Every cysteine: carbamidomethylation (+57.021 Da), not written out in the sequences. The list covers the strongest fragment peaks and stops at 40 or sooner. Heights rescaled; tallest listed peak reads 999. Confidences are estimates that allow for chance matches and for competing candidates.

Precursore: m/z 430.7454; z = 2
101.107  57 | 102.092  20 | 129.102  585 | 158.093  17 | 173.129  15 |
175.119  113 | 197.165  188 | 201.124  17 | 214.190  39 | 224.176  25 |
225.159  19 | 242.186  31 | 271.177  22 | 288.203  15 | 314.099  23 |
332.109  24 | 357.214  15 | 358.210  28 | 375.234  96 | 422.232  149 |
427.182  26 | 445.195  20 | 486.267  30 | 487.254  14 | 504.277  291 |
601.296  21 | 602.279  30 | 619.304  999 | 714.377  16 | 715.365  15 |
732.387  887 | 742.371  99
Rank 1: KIDESIR
Reliability: almost certain, 99%
Mods: none
Formula: C36H65N11O13
Calculated mass: 859.4763 Da
Cleavages seen: 6 of 6
Protein's organism: Saccharomyces cerevisiae
Explained peaks: {"y1": 175.119, "y2": 288.203, "y3": 375.234, "y4": 504.277, "y5": 619.304, "y6": 732.387, "b2": 242.186, "b3": 357.214, "y1-NH3": 158.093, "y2-NH3": 271.177, "y3-NH3": 358.210, "y4-H2O": 486.267, "y4-NH3": 487.254, "y5-H2O": 601.296, "y5-NH3": 602.279, "y6-H2O": 714.377, "y6-NH3": 715.365, "b2-H2O": 224.176, "b2-NH3": 225.159, "a1": 101.107, "a2": 214.190, "prec-NH3²⁺": 422.232, "SI-CO internal": 173.129, "SI internal": 201.124, "DES-H2O internal": 314.099, "DES internal": 332.109, "IDES internal": 445.195}

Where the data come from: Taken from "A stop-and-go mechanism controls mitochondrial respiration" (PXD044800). Organism(s): Saccharomyces cerevisiae. Conditions of this sample: material: mitochondria. Digestion enzyme: trypsin. Instrument used: Orbitrap Exploris 480.